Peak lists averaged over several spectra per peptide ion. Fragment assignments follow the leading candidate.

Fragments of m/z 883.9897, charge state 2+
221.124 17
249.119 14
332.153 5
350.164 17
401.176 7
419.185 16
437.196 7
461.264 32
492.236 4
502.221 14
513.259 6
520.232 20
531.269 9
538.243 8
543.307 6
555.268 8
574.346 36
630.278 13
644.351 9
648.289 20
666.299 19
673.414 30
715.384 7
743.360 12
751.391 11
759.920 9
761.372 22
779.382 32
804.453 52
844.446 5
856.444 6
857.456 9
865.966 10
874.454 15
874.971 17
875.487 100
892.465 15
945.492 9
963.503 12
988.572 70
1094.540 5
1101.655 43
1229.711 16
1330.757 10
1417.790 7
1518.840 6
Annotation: {"y4": 461.264, "y5 +L": 574.346, "y6 +V": 673.414, "y7 +M": 804.453, "y8 +A": 875.487, "y9 +L": 988.572, "y10 +L": 1101.655, "y11 +Q": 1229.711, "y12 +T": 1330.757, "y13 +S": 1417.790, "y14 +T": 1518.840, "y14^2": 759.920, "b2 +TF": 249.119, "b3 +T": 350.164, "b4 +S": 437.196, "b5 +T": 538.243, "b6 +Q": 666.299, "b7 +L": 779.382, "b8 +L": 892.465, "b9 +A": 963.503, "b10 +M": 1094.540, "b3-H2O": 332.153, "b4-H2O": 419.185, "b5-H2O": 520.232, "b6-H2O": 648.289, "b7-H2O": 761.372, "b8-H2O": 874.454, "b9-H2O": 945.492, "a2": 221.124, "a7": 751.391, "precursor-H2O^2": 874.971}
Best hit: TFTSTQLLAMVLSNLK (prob. 99%)
Molecular formula: C79H135N19O24S
Theoretical neutral mass: 1765.9648 Da
Intensity explained: 85%
Backbone bonds with an ion: 11 of 15

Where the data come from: Species sampled: Zea mays. Tandem mass spectra were obtained by CID.